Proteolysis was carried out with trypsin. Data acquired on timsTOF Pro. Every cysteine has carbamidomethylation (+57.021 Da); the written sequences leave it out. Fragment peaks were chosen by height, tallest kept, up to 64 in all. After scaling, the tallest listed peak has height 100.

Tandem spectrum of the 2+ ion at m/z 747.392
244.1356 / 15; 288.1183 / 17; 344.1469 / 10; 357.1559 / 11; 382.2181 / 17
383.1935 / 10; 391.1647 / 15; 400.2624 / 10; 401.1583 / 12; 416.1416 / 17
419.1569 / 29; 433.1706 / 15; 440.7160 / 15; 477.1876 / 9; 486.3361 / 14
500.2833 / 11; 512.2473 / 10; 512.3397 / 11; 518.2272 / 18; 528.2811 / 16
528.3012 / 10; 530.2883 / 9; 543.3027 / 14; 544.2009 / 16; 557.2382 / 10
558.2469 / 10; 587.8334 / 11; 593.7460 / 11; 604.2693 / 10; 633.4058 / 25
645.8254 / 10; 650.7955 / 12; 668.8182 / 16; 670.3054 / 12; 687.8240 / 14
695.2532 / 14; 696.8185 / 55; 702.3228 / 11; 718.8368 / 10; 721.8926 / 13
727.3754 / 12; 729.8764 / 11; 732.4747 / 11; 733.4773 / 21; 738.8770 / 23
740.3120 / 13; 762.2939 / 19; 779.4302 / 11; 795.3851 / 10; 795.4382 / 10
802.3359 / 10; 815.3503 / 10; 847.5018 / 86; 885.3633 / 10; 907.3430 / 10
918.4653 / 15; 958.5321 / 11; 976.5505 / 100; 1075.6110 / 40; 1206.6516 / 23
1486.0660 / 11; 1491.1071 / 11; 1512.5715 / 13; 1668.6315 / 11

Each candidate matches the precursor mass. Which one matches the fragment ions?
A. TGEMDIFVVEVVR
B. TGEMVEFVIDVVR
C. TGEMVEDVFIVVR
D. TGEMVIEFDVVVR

Best fit: C

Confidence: confident, 99%
Ions assigned: 976.5505 [y8]; 847.5018 [y7]; 1075.6110 [y9]; 419.1569 [b4]; 633.4058 [y5]; 738.8770 [p-NH3²⁺]; 1206.6516 [y10]; 762.2939 [b7]; 518.2272 [b5]; 288.1183 [b3]; 391.1647 [a4]; 486.3361 [y4]; 732.4747 [y6]; 958.5321 [y8-H2O]; 344.1469 [int. VED]